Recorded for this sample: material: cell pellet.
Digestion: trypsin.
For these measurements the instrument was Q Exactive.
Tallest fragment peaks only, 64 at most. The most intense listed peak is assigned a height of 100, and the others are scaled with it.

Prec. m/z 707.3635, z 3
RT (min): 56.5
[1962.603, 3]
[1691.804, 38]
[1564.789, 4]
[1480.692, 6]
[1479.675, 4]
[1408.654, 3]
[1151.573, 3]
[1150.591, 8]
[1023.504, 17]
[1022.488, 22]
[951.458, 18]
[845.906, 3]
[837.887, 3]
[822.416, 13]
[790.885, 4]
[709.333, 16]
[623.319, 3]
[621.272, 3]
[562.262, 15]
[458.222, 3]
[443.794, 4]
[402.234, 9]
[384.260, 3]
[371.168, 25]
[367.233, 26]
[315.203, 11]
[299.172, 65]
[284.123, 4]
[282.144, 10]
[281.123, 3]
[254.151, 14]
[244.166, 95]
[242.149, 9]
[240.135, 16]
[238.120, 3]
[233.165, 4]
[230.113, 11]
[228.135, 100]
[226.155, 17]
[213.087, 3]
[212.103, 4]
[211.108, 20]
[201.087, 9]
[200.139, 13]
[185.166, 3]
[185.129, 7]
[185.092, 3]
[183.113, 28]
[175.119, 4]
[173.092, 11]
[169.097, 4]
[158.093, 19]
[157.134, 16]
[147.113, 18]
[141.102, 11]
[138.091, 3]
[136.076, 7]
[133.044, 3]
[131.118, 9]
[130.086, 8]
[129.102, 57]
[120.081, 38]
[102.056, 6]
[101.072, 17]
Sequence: INAIQTAEEKAELFC(+57.02)SAPK 99%
Modified residues: carbamidomethylation on C15; Chemical formula: C92H150N24O31S; Monoisotopic mass: 2119.0620 Da; Explained intensity: 75%; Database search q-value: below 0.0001; Order taken from the database: I1-N2, I4-Q5, T6-E9
Assigned peaks: 101.07 is imm. Q | 102.06 is imm. E | 120.08 is imm. F | 129.10 is y(1)-H2O+ | 130.09 is y(1)-NH3+ | 133.04 is imm. C(cam) | 141.10 is internal-AP-CO | 147.11 is y(1)+ | 157.13 is internal-AI-CO | 169.10 is internal-AP | 173.09 is internal-TA | 185.13 is internal-AI | 200.14 is a(2)+ | 201.09 is internal-AE | 211.11 is b(2)-NH3+ | 212.10 is internal-QT-H2O | 226.16 is y(2)-H2O+ | 228.14 is b(2)+ | 230.11 is internal-QT | 242.15 is internal-IQ | 244.17 is y(2)+ | 282.14 is b(3)-NH3+ | 299.17 is b(3)+ | 315.20 is y(3)+ | 402.23 is y(4)+ | 458.22 is internal-AEEK | 562.26 is y(5)+ | 709.33 is y(6)+ | 790.89 is y(14)++ | 822.42 is y(7)+ | 845.91 is y(15)-H2O++ | 951.46 is y(8)+ | 1022.49 is y(9)+ | 1150.59 is y(10)+ | 1691.80 is y(15)-NH3+